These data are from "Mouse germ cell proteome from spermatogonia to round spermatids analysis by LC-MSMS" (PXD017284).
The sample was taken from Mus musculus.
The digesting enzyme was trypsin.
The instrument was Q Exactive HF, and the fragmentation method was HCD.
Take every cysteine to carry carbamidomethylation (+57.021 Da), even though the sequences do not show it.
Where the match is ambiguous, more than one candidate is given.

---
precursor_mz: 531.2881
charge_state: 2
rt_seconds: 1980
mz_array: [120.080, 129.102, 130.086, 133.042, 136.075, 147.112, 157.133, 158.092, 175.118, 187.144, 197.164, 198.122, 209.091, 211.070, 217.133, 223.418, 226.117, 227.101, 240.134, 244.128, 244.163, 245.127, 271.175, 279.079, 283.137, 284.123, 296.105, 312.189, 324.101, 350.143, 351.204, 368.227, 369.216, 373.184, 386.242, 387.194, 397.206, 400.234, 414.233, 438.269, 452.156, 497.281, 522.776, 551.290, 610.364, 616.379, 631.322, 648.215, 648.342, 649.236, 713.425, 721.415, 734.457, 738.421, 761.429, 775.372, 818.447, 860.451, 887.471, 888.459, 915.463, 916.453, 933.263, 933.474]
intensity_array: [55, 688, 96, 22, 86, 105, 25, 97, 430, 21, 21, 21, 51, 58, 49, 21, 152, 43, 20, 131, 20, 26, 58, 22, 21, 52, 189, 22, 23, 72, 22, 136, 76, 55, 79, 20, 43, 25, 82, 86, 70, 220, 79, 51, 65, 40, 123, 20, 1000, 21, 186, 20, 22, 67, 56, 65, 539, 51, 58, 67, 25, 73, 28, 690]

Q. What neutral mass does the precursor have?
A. Result 1060.562 Da; calc: (m/z − 1.00728) × 2.

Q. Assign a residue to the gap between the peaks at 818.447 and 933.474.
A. A difference of 115.027 is observed; it matches asparagine (N) with deamidation, residue mass 115.027.

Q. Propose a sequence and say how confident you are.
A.
  KN(+0.98)GIPFQTR: 0.99

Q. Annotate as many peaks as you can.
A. 175.12 is y1; 551.29 is y4; 648.34 is y5; 761.43 is y6; 818.45 is y7; 933.47 is y8; 244.13 is b2; 414.23 is b4; 158.09 is y1-NH3; 387.19 is y3-NH3; 631.32 is y5-NH3; 915.46 is y8-H2O; 916.45 is y8-NH3; 226.12 is b2-H2O; 227.10 is b2-NH3; 283.14 is b3-H2O; 284.12 is b3-NH3; 397.21 is b4-NH3; 522.78 is prec-NH3²⁺; 217.13 is PF-CO internal; 245.13 is PF internal; 373.18 is PFQ internal; 120.08 is F immonium

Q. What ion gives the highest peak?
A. That's y5 at m/z 648.342, in other words the last 5 residues (PFQTR), charge 1+.

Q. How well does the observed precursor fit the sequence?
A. theoretical_mz=531.2905; error=-4.6 ppm.

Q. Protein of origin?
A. Glutathione S-transferase theta-2 (Gstt2, Q61133), residues 23 to 31.

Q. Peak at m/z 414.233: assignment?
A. For m/z 414.233, the assignment is b4: the first 4 residues (KNGI), charge 1+.